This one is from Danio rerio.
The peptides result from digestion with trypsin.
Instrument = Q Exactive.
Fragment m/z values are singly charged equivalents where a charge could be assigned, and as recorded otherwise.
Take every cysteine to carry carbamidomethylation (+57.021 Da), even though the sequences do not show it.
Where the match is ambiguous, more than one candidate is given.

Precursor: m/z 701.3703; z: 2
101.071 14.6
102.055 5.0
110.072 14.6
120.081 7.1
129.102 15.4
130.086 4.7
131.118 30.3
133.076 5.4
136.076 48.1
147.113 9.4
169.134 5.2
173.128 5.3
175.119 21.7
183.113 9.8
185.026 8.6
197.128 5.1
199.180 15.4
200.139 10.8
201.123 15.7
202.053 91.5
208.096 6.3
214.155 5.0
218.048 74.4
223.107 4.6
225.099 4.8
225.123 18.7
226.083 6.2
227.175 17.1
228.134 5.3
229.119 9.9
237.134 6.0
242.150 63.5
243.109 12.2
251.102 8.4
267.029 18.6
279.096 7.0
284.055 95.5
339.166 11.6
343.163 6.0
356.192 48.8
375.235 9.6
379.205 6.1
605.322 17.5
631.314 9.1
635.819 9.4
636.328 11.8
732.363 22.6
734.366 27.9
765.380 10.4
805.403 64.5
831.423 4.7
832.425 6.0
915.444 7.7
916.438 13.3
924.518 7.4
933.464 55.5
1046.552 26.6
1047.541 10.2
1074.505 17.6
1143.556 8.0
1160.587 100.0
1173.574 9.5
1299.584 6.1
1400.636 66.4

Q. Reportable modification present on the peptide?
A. None to report.

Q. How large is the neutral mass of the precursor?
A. With 1.00728 as the proton mass, (m/z − 1.00728) × 2 = 1400.726 Da.

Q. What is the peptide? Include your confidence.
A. IQNLQAETESIR (secure)

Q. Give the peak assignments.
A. 1160.587 -> y10; 805.403 -> y7; 242.150 -> b2; 933.464 -> y8; 356.192 -> b3; 734.366 -> y6; 1046.552 -> y9; 175.119 -> y1; 225.123 -> b2-NH3; 605.322 -> y5; 101.071 -> Q immonium; 916.438 -> y8-NH3; 339.166 -> b3-NH3; 375.235 -> y3; 635.819 -> y11-H2O++; 1143.556 -> y10-NH3; 915.444 -> y8-H2O; 214.155 -> a2; 102.055 -> E immonium

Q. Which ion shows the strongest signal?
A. The signal at m/z 1160.587 corresponds to y10, namely the last 10 residues (NLQAETESIR), charge 1+.